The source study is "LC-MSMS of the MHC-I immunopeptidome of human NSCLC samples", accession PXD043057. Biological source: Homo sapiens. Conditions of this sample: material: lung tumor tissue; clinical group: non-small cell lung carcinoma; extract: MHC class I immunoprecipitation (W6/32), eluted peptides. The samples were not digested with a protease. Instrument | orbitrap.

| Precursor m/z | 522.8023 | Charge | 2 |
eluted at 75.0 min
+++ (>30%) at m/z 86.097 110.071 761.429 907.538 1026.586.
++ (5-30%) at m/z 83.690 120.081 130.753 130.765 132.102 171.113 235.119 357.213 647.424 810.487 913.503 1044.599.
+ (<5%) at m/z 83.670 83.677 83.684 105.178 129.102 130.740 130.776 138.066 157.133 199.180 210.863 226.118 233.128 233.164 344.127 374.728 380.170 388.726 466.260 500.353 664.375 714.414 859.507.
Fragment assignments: 907.538 y7; 110.071 imm(H); 86.097 imm(L/I); 1044.599 parent; 810.487 y6; 647.424 y5; 913.503 b7; 235.119 b2; 132.102 y1; 120.081 imm(F); 500.353 y4; 380.170 b3-H2O
Best hit: HPYFRVLL (confident)
Mods: none | Chemical formula: C52H77N13O10 | Bond coverage: 5 of 7 | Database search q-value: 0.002